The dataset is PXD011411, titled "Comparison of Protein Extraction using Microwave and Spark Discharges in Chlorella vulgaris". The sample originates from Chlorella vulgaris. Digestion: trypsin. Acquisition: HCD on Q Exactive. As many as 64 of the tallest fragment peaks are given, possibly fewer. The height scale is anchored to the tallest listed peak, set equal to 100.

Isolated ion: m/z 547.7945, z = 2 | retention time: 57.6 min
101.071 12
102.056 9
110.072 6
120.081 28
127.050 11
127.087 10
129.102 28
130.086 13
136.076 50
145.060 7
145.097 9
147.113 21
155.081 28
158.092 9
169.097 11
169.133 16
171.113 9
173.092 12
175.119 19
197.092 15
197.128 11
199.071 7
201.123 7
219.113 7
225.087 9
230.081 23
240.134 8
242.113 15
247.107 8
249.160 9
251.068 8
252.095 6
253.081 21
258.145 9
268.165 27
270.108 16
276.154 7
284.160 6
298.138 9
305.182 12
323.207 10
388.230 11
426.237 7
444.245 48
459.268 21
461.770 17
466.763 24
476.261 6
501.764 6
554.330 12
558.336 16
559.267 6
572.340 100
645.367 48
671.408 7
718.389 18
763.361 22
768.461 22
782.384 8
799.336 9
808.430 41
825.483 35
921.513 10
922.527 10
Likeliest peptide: [Carbamidomethyl]-DPGPVPGIGTK
Chance of being right: 0.55
Also possible: D[Carbamidomethyl]PGPVPGIGTK - 0.35
Too few site-determining ions to place the modification firmly.
Precursor neutral mass: 1093.574 Da
Fragment matches for the first candidate:
mz,ion
572.340,y6
825.483,y9
129.102,y1-H2O
268.165,internal-PGI
768.461,y8
147.113,y1
461.770,y10^2+
270.108,b2
242.113,a2
130.086,y1-NH3
554.330,y6-H2O
305.182,y3
922.527,y10
145.060,a1
426.237,internal-PGIGT
671.408,y7
252.095,b2-H2O